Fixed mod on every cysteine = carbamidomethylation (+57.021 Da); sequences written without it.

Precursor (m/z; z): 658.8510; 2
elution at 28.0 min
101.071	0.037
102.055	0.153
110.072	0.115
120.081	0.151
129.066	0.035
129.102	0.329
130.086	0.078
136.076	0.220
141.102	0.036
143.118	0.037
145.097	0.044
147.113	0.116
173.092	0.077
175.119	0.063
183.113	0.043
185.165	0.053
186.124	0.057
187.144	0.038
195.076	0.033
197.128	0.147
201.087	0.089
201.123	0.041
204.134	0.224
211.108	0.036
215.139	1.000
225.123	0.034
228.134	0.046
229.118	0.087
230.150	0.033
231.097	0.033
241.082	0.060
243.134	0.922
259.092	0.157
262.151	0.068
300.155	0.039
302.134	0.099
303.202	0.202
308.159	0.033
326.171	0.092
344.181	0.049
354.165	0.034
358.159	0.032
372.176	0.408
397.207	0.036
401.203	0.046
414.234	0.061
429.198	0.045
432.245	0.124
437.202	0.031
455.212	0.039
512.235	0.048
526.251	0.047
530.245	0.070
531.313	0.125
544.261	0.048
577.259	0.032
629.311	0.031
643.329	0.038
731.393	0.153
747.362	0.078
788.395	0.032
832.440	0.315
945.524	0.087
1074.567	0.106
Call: IEEITAEVEVGK
Estimated confidence: 99%
Alternatives: none
Monoisotopic mass: 1315.6871 Da
Precursor mass error: +0.3 ppm
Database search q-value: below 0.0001
Protein: Polyribonucleotide nucleotidyltransferase (pnp, B6ENE6)
Position in protein: 613-624
Observed mass: 1315.687 Da
Assignments:
101.071	0.037 ?
102.055	0.153 imm E
110.072	0.115 ?
120.081	0.151 ?
129.066	0.035 ?
129.102	0.329 y1-H2O
130.086	0.078 y1-NH3
136.076	0.220 ?
141.102	0.036 ?
143.118	0.037 ?
145.097	0.044 internal TA-CO
147.113	0.116 y1
173.092	0.077 internal TA
175.119	0.063 ?
183.113	0.043 ?
185.165	0.053 ?
186.124	0.057 y2-H2O
187.144	0.038 ?
195.076	0.033 ?
197.128	0.147 ?
201.087	0.089 internal AE
201.123	0.041 internal EV-CO
204.134	0.224 y2
211.108	0.036 internal EV-H2O
215.139	1.000 a2
225.123	0.034 b2-H2O
228.134	0.046 ?
229.118	0.087 internal EV
230.150	0.033 ?
231.097	0.033 internal EE-CO
241.082	0.060 internal EE-H2O
243.134	0.922 b2
259.092	0.157 internal EE
262.151	0.068 ?
300.155	0.039 internal AEV
302.134	0.099 internal TAE
303.202	0.202 y3
308.159	0.033 ?
326.171	0.092 ?
344.181	0.049 a3
354.165	0.034 b3-H2O
358.159	0.032 internal EVE
372.176	0.408 b3
397.207	0.036 ?
401.203	0.046 internal TAEV
414.234	0.061 y4-H2O
429.198	0.045 internal AEVE
432.245	0.124 y4
437.202	0.031 ?
455.212	0.039 ?
512.235	0.048 ?
526.251	0.047 ?
530.245	0.070 ?
531.313	0.125 y5
544.261	0.048 ?
577.259	0.032 ?
629.311	0.031 ?
643.329	0.038 y6-NH3
731.393	0.153 y7
747.362	0.078 ?
788.395	0.032 ?
832.440	0.315 y8
945.524	0.087 y9
1074.567	0.106 y10

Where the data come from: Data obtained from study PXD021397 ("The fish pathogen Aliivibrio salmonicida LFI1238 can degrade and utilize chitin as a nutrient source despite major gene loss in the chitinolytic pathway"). Sample source (organism): Aliivibrio salmonicida LFI1238. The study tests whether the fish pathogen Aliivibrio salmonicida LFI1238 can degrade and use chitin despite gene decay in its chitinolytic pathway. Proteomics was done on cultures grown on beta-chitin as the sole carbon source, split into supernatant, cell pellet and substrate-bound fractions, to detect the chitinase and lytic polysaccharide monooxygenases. Conditions of this sample: strain: LFI1238; medium: minimal medium with 1% beta-chitin as sole carbon source; time: mid-exponential phase. Proteins were cut into peptides with trypsin. Spectra were acquired by HCD fragmentation; the instrument was Q Exactive.